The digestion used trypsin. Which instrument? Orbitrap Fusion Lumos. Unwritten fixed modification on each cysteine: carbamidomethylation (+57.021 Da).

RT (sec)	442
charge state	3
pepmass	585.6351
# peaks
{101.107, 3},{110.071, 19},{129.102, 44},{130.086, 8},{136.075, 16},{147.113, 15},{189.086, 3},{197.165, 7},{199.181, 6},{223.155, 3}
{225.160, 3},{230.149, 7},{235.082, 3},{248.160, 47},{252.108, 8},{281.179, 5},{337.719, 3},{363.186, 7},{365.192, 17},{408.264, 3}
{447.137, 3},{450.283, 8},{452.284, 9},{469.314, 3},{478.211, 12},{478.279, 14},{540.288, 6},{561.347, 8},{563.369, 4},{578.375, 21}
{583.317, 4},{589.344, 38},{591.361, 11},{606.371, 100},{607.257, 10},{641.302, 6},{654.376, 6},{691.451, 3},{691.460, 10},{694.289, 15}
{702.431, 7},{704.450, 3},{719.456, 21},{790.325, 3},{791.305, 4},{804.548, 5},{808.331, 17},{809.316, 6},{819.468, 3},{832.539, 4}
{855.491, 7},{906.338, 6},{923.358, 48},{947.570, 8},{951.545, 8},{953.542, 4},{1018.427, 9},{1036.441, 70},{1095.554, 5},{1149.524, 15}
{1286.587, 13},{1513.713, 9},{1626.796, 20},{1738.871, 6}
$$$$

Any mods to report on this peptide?
None to report.

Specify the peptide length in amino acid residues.
Its length is 15 residues.

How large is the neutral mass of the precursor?
The m/z less the proton mass (1.00728), all multiplied by 3, is 1753.883 Da.

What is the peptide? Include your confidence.
KLLNHILDNSEDDTK [firm]

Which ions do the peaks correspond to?
147.113 = y1, 248.160 = y2, 363.186 = y3, 478.211 = y4, 607.257 = y5, 694.289 = y6, 808.331 = y7, 923.358 = y8, 1036.441 = y9, 1149.524 = y10, 1286.587 = y11, 1513.713 = y13, 1626.796 = y14, 469.314 = b4, 606.371 = b5, 719.456 = b6, 832.539 = b7, 947.570 = b8, 129.102 = y1-H2O, 130.086 = y1-NH3, 230.149 = y2-H2O, 790.325 = y7-H2O, 791.305 = y7-NH3, 906.338 = y8-NH3, 1018.427 = y9-H2O, 225.160 = b2-NH3, 452.284 = b4-NH3, 589.344 = b5-NH3, 702.431 = b6-NH3, 408.264 = b7-NH3++, 101.107 = a1, 578.375 = a5, 691.460 = a6, 804.548 = a7, 252.108 = internal NH, 365.192 = internal LNH, 447.137 = internal SEDD, 478.279 = internal LLNH, 110.071 = H immonium

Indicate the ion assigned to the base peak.
The ion observed at m/z 606.371 is b5. It represents the first 5 residues (KLLNH), charge 1+.